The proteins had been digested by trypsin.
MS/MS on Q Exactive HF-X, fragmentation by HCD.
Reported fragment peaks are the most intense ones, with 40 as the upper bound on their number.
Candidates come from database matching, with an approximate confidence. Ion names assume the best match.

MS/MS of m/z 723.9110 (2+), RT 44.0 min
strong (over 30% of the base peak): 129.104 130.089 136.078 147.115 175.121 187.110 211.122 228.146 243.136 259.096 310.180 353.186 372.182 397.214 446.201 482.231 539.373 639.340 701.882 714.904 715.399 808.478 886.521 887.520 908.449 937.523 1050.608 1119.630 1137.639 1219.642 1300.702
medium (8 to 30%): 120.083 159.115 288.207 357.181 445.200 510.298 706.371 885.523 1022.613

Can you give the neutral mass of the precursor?
The neutral mass is 1445.807 Da, from (m/z − 1.00728) × 2.

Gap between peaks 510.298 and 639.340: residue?
The observed gap, 129.042, agrees with the residue mass of glutamate (E), 129.043.

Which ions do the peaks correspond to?
y(1)-H2O at 129.104, y(1)-NH3 at 130.089, immonium Y at 136.078, y(1) at 147.115, int(EI) at 243.136, y(2) at 310.180, y(3) at 397.214, int(DEIS) at 445.200, y(4) at 510.298, b(5) at 539.373, y(5) at 639.340, p-H2O^2 at 714.904, p-NH3^2 at 715.399, b(8) at 808.478, y(8) at 908.449, b(9) at 937.523, a(10) at 1022.613, b(10) at 1050.608, b(11)-H2O at 1119.630, b(11) at 1137.639, b(12) at 1300.702

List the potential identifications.
* RVIGLPGDEISYK	99%

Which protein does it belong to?
Signal peptidase I (lepB, A0A2R8A1E7, Carnobacterium divergens), residues 93 to 105.